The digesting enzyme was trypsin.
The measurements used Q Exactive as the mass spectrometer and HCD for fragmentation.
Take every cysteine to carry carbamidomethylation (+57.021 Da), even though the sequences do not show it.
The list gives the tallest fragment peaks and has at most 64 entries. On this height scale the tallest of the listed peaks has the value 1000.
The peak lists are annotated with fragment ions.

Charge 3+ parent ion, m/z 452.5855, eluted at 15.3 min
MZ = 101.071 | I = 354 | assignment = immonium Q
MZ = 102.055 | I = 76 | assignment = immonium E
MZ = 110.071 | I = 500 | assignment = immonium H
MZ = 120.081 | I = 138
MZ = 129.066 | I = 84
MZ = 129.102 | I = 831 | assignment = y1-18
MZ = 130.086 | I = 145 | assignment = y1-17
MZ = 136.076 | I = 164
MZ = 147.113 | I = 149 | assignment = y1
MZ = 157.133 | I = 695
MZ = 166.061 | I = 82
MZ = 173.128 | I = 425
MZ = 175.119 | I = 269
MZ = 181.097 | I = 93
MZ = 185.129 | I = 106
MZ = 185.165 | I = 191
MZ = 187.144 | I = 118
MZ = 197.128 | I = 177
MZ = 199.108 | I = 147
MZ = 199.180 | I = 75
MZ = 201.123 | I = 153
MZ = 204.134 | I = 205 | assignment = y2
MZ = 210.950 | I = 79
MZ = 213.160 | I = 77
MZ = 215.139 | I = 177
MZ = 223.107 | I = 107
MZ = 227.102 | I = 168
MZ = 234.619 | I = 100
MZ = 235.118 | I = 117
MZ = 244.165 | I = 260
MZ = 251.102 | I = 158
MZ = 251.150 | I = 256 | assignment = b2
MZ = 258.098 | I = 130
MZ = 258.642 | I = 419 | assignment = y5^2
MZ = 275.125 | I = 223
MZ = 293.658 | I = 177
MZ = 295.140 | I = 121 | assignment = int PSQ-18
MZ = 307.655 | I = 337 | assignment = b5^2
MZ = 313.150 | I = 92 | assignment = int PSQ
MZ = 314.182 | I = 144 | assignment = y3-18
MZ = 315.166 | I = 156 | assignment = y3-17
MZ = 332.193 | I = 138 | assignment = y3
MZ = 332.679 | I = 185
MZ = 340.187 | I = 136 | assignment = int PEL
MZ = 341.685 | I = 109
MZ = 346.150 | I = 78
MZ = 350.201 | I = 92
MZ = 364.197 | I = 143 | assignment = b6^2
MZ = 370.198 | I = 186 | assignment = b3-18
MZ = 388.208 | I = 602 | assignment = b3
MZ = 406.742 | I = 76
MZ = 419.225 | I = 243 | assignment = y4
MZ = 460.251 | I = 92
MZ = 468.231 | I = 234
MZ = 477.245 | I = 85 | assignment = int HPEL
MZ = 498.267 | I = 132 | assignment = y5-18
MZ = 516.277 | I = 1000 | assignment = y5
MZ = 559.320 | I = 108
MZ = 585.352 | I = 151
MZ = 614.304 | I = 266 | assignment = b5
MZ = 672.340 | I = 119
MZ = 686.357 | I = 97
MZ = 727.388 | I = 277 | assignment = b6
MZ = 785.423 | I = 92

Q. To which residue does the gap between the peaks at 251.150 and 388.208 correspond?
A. For a gap of 137.058, the match is histidine (H), with residue mass 137.059.

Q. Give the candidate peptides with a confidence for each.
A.
1) IHHPELLPSQGK - 99%

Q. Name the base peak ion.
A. It is y5 at m/z 516.277: the last 5 residues (PSQGK), charge 1+.

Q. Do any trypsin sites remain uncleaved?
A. No site was missed.